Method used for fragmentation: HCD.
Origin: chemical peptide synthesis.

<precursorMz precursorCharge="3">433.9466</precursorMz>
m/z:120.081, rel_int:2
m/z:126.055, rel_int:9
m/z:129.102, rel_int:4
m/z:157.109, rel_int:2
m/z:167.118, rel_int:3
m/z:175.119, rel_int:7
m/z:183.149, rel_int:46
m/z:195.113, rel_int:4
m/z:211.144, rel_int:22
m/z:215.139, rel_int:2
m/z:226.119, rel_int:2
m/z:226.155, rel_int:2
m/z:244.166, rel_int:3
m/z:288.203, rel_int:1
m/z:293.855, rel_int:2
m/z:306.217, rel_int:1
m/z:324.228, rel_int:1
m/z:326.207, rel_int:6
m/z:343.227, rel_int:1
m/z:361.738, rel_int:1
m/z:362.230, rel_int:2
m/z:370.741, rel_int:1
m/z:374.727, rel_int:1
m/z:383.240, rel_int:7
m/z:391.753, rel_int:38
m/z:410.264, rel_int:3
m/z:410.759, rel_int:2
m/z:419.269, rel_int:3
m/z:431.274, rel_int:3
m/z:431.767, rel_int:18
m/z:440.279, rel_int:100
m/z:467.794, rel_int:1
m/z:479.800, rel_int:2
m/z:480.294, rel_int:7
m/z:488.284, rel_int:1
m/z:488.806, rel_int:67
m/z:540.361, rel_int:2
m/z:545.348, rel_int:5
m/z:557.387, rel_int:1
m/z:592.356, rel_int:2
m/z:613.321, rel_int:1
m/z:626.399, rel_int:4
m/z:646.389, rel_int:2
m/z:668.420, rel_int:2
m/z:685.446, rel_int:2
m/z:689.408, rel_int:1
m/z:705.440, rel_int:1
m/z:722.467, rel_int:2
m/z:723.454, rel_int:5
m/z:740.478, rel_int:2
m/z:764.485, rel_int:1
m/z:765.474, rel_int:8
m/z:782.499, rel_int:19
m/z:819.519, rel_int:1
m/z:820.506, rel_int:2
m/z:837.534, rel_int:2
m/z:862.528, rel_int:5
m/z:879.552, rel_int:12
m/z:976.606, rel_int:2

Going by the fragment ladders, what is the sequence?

At charge 3+, a precursor m/z of 433.9466 gives a neutral mass of 1298.818 Da.

The y ions, taken from the C-terminus, build up from water plus a proton (19.018):
y1 175.119: +156.101 = R
y2 288.203: +113.084 = L/I
y4 557.387: +269.184 = possibly L/I + R (order not shown)
y5 685.446: +128.059 = Q
y6 782.499: +97.053 = P
y7 879.552: +97.053 = P
y8 976.606: +97.054 = P
Subtracting the last y ion from MH+: 323.22 = unidentified residues

The b series goes from the N-terminus, and its starting value is a proton (1.007):
b2 211.144: +210.137 = possibly L/I + P (order not shown)
b3 324.228: +113.084 = L/I

So far the sequence reads [210.137]LPPPQ[269.184]LR, with masses in place of the unread parts. Each L may be isoleucine.

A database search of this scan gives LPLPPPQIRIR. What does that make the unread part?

The gap of 210.137 is LP, calculated 210.137.
The gap of 269.184 is IR, calculated 269.185.
Calculated mass 1298.819 Da; observed 1298.818 Da.

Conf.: 0.99
Ions assigned: 175.119 is y1; 288.203 is y2; 557.387 is y4; 685.446 is y5; 343.227 is y5++; 782.499 is y6; 391.753 is y6++; 879.552 is y7; 440.279 is y7++; 976.606 is y8; 488.806 is y8++; 326.207 is y8+++; 545.348 is y9++; 211.144 is b2; 324.228 is b3; 157.109 is y1-H2O; 540.361 is y4-NH3; 668.420 is y5-NH3; 765.474 is y6-NH3; 383.240 is y6-NH3++; 862.528 is y7-NH3; 431.767 is y7-NH3++; 480.294 is y8-NH3++; 306.217 is b3-H2O; 183.149 is a2; 167.118 is int(PP-CO); 195.113 is int(PP); 226.119 is int(PQ); 592.356 is int(PPQIR); 689.408 is int(PPPQIR); 705.440 is int(PPQIRI)